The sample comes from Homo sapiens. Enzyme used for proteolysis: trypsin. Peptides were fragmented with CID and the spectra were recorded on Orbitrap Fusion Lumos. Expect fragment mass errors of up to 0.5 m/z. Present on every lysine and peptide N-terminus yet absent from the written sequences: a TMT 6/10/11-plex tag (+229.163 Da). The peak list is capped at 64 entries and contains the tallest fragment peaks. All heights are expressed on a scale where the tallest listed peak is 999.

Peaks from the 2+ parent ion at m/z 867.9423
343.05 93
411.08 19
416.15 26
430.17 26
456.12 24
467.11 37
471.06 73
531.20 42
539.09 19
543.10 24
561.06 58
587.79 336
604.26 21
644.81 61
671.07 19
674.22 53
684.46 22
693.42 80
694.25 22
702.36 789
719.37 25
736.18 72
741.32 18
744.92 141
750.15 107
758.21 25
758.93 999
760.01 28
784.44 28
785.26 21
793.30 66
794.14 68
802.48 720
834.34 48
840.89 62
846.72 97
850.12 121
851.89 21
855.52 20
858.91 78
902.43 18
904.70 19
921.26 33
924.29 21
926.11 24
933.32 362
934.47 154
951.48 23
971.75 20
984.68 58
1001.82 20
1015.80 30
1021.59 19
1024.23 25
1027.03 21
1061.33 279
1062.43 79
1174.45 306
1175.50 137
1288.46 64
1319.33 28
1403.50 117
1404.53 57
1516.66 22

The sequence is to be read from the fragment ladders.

From precursor m/z 867.9423 and charge 2+, the neutral mass comes to 1733.870 Da.

With water plus a proton (19.018) as the starting point, the y ladder from the C-terminus reads:
y? 561.06: +542.04 = an open gap
y? 674.22: +113.16 = L/I
y? 802.48: +128.26 = Q
From the final y ion to the full peptide (MH+): 932.40 = an open gap

b fragments, read from the N-terminus, starting with one proton (1.007):
b1 416.15: +415.14 = W with the terminal +229.16
b3 604.26: +188.11 = tentatively G + M, or S + T, order unknown
b4 719.37: +115.11 = D
b5 834.34: +114.97 = D
b6 933.32: +98.98 = V
b7 1061.33: +128.01 = Q
b8 1174.45: +113.12 = L/I
b9 1288.46: +114.01 = N
b10 1403.50: +115.04 = D
b11 1516.66: +113.16 = L/I
Final b -> MH+ less water: 200.21 = tentatively A + E, or C + P, or L/I + S, or T + V, order unknown

Together the steps give W<gap 188.11>DDVQLNDL<gap 200.21>, with each open stretch written as its mass. Mass does not tell L from I, so L stands for either.

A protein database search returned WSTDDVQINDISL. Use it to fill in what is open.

188.11 Da is ST, whose residues add up to 188.080.
200.21 Da is SL, whose residues add up to 200.116.
Total: 1733.867 Da calculated, 1733.870 Da from the precursor.

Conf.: 0.99
Peaks accounted for: 561.06 -> y(5), 674.22 -> y(6), 802.48 -> y(7), 416.15 -> b(1), 604.26 -> b(3), 719.37 -> b(4), 834.34 -> b(5), 933.32 -> b(6), 1061.33 -> b(7), 1174.45 -> b(8), 1288.46 -> b(9), 1403.50 -> b(10), 1516.66 -> b(11), 543.10 -> y(5)-H2O, 784.44 -> y(7)-H2O, 858.91 -> precursor-H2O 2+, 934.47 -> b(6) 13C, 1062.43 -> b(7) 13C, 1175.50 -> b(8) 13C, 1404.53 -> b(10) 13C